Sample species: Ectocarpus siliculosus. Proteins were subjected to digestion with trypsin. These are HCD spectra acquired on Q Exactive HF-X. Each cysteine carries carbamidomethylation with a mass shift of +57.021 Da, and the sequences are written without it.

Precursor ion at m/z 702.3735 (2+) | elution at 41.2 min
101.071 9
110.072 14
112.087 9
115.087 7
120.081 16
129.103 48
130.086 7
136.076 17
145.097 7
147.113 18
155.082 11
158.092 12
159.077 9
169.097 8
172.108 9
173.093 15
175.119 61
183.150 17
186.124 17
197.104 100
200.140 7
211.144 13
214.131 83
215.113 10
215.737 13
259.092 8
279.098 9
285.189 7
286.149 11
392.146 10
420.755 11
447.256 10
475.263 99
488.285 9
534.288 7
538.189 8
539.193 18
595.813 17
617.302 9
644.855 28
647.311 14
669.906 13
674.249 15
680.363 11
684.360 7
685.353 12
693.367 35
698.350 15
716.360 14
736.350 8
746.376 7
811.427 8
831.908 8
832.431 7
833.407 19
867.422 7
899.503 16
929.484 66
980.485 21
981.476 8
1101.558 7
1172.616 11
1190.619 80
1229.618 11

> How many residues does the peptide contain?
Peptide length = 14 residues.

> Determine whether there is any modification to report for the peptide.
No modifications to list.

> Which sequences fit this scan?
GRPIFSVGDTAAGR
Probability: 0.99
Not ruled out: nothing close

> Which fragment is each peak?
175.119 -> y1 | 475.263 -> y5 | 647.311 -> y7 | 746.376 -> y8 | 833.407 -> y9 | 980.485 -> y10 | 1190.619 -> y12 | 595.813 -> y12²⁺ | 214.131 -> b2 | 929.484 -> b9 | 1101.558 -> b11 | 1172.616 -> b12 | 1229.618 -> b13 | 158.092 -> y1-NH3 | 215.113 -> y2-NH3 | 286.149 -> y3-NH3 | 197.104 -> b2-NH3 | 693.367 -> prec-H2O²⁺ | 145.097 -> int. TA-CO | 155.082 -> int. TA-H2O | 173.093 -> int. TA | 183.150 -> int. PI-CO | 211.144 -> int. PI | 112.087 -> immonium R-NH3 | 120.081 -> immonium F

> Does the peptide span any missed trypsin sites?
None were missed.